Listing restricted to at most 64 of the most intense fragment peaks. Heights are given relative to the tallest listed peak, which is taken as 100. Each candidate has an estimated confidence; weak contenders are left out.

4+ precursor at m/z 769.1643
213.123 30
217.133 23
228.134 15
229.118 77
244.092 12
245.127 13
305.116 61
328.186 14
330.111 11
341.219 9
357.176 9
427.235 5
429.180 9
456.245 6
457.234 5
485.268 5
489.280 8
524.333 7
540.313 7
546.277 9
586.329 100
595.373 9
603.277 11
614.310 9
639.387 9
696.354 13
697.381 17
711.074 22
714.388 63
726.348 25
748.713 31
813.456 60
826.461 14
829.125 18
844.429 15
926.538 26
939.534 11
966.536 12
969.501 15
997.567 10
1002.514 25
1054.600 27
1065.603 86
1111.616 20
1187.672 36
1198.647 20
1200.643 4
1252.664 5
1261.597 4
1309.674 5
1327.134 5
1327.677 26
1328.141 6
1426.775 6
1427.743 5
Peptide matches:
1. DLVEDQPFPGLLRTENLGLEELAHVLR (90%)
Theoretical neutral mass: 3072.6244 Da
Precursor mass error: +1.2 ppm
Explained intensity: 25%
Backbone bonds with an ion: 10 of 26
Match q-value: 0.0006
Organism: Mus musculus
Stretches of unproven order: D1-L2, D5-Q6, P7-F8, P9-L17, E20-L22, H24-R27
Explained peaks: 524.333 [y4], 595.373 [y5], 966.536 [y8], 540.313 [y9^2], 1065.603 [y19^2], 1187.672 [y21^2], 229.118 [b2], 328.186 [b3], 457.234 [b4], 969.501 [b17^2], 357.176 [int(ENL)]

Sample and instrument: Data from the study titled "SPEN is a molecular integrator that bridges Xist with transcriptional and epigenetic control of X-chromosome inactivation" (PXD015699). Taxon: Mus musculus. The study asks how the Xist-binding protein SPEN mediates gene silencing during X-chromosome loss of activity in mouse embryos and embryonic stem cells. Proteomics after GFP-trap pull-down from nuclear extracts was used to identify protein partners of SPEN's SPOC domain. Sample details: material: nuclear extract; extract: GFP-trap immunoprecipitate. The digest was prepared with trypsin. MS/MS on Q Exactive HF-X, fragmentation by HCD.